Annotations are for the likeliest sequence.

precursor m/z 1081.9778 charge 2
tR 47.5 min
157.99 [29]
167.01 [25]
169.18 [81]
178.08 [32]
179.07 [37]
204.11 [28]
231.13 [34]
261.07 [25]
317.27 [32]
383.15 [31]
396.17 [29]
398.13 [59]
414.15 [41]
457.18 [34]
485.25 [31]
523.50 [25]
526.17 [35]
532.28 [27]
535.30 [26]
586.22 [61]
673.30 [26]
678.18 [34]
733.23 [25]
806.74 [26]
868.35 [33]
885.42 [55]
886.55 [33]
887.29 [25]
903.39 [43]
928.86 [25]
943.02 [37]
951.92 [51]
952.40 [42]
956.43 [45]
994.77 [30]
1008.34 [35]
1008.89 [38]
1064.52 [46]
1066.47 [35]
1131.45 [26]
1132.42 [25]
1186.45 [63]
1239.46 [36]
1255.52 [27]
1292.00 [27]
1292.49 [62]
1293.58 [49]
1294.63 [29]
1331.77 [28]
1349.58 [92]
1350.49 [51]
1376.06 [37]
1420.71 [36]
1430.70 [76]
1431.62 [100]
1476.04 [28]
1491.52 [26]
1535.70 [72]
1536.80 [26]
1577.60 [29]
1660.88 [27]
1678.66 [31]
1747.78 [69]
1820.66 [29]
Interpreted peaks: 261.07 (y2), 398.13 (y3), 457.18 (b4), 485.25 (y4), 586.22 (y5 or b5), 673.30 (b6), 733.23 (y6), 868.35 (b8-NH3), 885.42 (b8), 886.55 (b8 13C), 903.39 (y16++), 956.43 (b9), 1186.45 (b11), 1577.60 (y14 or b14), 1678.66 (b15)
Proposed peptide: RSNVESPDATEEDFTSHIE
Chance of being right: 99%
Chemical formula: C89H135N25O38
Theoretical neutral mass: 2161.9400 Da
Precursor mass error: +0.5 ppm
Bond coverage: 10 of 18
Cleavage: one end was not made by the enzyme

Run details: The protein sample was treated with trypsin for digestion. Fragmentation: HCD. Fragment m/z values are accurate only to about 0.5.